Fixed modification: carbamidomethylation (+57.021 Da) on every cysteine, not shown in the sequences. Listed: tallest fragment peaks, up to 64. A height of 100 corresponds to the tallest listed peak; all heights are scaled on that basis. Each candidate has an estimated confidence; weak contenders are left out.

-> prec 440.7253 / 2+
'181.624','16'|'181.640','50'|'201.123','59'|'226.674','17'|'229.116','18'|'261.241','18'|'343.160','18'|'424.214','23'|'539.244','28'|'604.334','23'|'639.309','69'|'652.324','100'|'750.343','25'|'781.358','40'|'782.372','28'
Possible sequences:
1. VEIDNYK (0.98)
Mass error: +2.6 ppm | Bond coverage: 4 of 6 | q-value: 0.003 | Protein match: Autophagy-related protein 14 (ATG14, P38270) | Precursor neutral mass: 879.436 Da | Stretches of unproven order: N5-K7
Peak assignments: [(424.214, "y3"), (539.244, "y4"), (652.324, "y5"), (781.358, "y6"), (229.116, "b2"), (201.123, "a2"), (343.160, "int. IDN")]

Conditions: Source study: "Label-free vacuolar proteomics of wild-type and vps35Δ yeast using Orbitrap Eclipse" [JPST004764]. Sample organism: Saccharomyces cerevisiae. The proteins underwent trypsin digestion. Mass spectrometer: Orbitrap Eclipse. Fragmentation method: HCD.